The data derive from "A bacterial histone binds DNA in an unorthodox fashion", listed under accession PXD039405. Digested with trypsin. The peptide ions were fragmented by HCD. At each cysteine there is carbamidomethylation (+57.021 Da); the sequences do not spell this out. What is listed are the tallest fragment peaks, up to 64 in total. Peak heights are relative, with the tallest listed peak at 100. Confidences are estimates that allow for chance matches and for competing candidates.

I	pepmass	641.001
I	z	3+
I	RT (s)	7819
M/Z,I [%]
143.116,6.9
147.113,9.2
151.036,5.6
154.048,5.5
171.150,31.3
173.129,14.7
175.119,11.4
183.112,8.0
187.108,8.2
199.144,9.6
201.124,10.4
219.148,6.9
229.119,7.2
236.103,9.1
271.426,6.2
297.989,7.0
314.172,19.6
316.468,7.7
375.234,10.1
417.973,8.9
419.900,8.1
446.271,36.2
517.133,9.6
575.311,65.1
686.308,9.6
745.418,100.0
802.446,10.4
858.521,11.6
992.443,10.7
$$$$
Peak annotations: y1 175.119, y3 375.234, y4 446.271, y5 575.311, y7 745.418, b2 199.144, b3 314.172, a2 171.150, internal LS-28 173.129, internal LS-18 183.112, internal LS 201.124, internal DL 229.119
Leading candidate: VVDLFCGTGNLGIEALSR (0.90)
Modified residues: only the fixed ones | Formula: C83H137N23O27S | Calculated monoisotopic mass: 1919.9775 Da | Bonds covered: 7 of 17 | Source protein: 16S rRNA (Guanine(966)-N(2))-methyltransferase RsmD (B9G79_15315, A0A1Z3NBH6) | Position in protein: 45-62 | Organism: Bdellovibrio bacteriovorus | Order taken from the database: L4-L11, G12-I13, L16-S17